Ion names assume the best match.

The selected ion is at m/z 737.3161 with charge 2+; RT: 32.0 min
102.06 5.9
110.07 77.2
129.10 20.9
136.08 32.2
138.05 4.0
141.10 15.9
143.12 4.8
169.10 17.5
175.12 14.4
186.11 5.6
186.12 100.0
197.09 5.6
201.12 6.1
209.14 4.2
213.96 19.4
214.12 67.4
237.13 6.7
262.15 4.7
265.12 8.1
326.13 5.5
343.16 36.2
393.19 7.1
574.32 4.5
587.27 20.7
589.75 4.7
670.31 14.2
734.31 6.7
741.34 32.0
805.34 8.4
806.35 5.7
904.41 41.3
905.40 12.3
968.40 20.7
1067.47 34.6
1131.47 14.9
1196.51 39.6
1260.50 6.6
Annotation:
175.12 → y1
262.15 → y2
393.19 → y3
587.27 → y5
734.31 → y6
805.34 → y7
968.40 → y8
1131.47 → y9
1260.50 → y10
214.12 → b2
343.16 → b3
670.31 → y6-64
741.34 → y7-64
904.41 → y8-64
1067.47 → y9-64
1196.51 → y10-64
197.09 → b2-17
326.13 → b3-17
186.12 → a2
102.06 → imm. E
110.07 → imm. H
136.08 → imm. Y
Interpretation: NVEYYAM[+15.9949]GHMSR
Estimated confidence: almost certain
Modifications: oxidation on M7; Explained intensity: 81%; Bonds covered: 9 of 11; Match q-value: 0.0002; Neutral mass: 1472.618 Da; Residues the ladder does not order: N1-V2, G8-H9

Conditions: The sample is from Dreissena polymorpha. Proteins were cut into peptides with trypsin. The peptides were measured on Q Exactive HF.